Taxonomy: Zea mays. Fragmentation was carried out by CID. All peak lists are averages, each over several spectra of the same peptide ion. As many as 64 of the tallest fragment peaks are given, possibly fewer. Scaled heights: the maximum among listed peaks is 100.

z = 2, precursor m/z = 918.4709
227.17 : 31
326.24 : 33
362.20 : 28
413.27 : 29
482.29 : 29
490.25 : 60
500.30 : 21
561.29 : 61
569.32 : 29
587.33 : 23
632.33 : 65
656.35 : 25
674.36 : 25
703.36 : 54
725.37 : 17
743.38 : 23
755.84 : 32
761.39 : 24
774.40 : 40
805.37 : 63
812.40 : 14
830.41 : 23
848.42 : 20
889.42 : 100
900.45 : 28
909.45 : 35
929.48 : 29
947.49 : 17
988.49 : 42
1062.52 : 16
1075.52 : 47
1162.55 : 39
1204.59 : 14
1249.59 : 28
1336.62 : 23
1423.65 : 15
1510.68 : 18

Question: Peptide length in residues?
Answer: It contains 21 residues.

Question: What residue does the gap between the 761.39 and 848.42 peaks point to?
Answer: The match is serine (S): gap 87.03, residue mass 87.03.

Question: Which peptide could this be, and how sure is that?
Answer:
1) LLVSSSSSSVDAAAAGAGASK | 0.99

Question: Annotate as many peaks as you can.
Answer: y11 = 889.42 | y8 = 632.33 | y19^2 = 805.37 | y7 = 561.29 | y6 = 490.25 | y9 = 703.36 | y13 = 1075.52 | y12 = 988.49 | y10 = 774.40 | y14 = 1162.55 | prec-H2O^2 = 909.45 | b3 = 326.24 | y18^2 = 755.84 | b2 = 227.17 | b5-H2O = 482.29 | b6-H2O = 569.32 | b4 = 413.27 | b10-H2O = 929.48 | y15 = 1249.59 | y4 = 362.20 | b7-H2O = 656.35 | b7 = 674.36 | b8 = 761.39 | b9-H2O = 830.41 | b6 = 587.33 | y16 = 1336.62 | b8-H2O = 743.38 | b5 = 500.30 | b9 = 848.42 | y18 = 1510.68 | b10 = 947.49 | b11 = 1062.52 | y17 = 1423.65 | b13 = 1204.59

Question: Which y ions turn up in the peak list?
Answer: y4, y6, y7, y8, y9, y10, y11, y12, y13, y14, y15, y16, y17, y18 and y19.